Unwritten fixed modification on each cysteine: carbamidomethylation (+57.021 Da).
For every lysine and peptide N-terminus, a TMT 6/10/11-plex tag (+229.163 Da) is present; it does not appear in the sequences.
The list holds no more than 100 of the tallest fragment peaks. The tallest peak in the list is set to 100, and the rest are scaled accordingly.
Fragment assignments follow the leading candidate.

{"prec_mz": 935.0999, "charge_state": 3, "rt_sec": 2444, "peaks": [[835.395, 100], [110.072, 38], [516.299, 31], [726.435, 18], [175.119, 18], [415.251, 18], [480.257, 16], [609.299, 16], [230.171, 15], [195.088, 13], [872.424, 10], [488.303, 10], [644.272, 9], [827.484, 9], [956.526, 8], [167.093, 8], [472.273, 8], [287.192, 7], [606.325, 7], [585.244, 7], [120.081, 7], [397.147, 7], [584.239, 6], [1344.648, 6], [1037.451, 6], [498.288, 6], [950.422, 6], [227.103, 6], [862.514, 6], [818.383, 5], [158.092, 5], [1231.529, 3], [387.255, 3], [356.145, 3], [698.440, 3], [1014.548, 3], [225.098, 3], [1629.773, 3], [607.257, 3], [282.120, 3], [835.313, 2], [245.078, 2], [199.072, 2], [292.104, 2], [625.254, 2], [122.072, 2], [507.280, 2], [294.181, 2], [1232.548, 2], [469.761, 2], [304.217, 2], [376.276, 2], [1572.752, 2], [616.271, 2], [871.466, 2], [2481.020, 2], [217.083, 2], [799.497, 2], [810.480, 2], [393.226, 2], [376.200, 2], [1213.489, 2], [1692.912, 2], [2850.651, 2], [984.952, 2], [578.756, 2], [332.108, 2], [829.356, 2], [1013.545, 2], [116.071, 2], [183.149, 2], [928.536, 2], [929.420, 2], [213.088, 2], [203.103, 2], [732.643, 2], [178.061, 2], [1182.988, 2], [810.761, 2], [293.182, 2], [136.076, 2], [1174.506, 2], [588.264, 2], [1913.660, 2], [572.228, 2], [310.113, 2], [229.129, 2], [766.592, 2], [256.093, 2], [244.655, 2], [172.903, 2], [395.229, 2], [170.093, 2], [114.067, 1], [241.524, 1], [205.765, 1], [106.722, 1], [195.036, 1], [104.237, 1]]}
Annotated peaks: 175.12: y1, 393.23: y3, 480.26: y4, 609.30: y5, 835.40: y7, 950.42: y8, 1037.45: y9, 1174.51: y10, 1231.53: y11, 616.27: y11²⁺, 287.19: b1, 415.25: b2, 516.30: b3, 726.44: b5, 827.48: b6, 956.53: b7, 1013.55: b8, 1344.65: b11, 1572.75: b13, 1629.77: b14, 984.95: b17²⁺, 158.09: y1-NH3, 229.13: y2-NH3, 376.20: y3-NH3, 578.76: y10-H2O²⁺, 498.29: b3-H2O, 387.26: a2, 488.30: a3, 698.44: a5, 928.54: a7, 929.42: parent-NH3³⁺, 167.09: GH-CO internal, 195.09: GH internal, 199.07: SE-H2O internal, 213.09: DP internal, 217.08: SE internal, 225.10: HS internal, 227.10: PE internal, 245.08: ED internal, 282.12: GHS internal, 310.11: DGH internal, 332.11: SED internal, 356.15: PEE internal, 397.15: DGHS internal, 110.07: imm H, 120.08: imm F, 230.17: cleaved tag
Rank 1: GQTPLTEGSEDLDGHSDPEESFAR
Conf.: 0.99
Mods: only the fixed ones | Elemental formula: C114[13C]4H180N31[15N]O47 | Calculated mass: 2802.2783 Da | Intensity explained: 75% | Bond coverage: 17 of 23 | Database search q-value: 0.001 | Protein: Reticulophagy regulator 3 (Retreg3, Q9CQV4) | Measured neutral mass: 2802.278 Da | Residues whose order the peaks leave open: P4-L5, S9-D11, L12-D13, P18-E19, F22-A23

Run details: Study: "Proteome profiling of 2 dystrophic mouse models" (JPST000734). Origin (species): Mus musculus. Experimental condition: strain: C57BL/6 background; material: tibialis anterior muscle; health: mixed: healthy and Duchenne muscular dystrophy models; multiplexed genotypes: wild type, mdx, mdx52 (3 mice each); fraction: IEF fraction 11. Cleaved with trypsin. Spectra were recorded on Q Exactive using HCD fragmentation.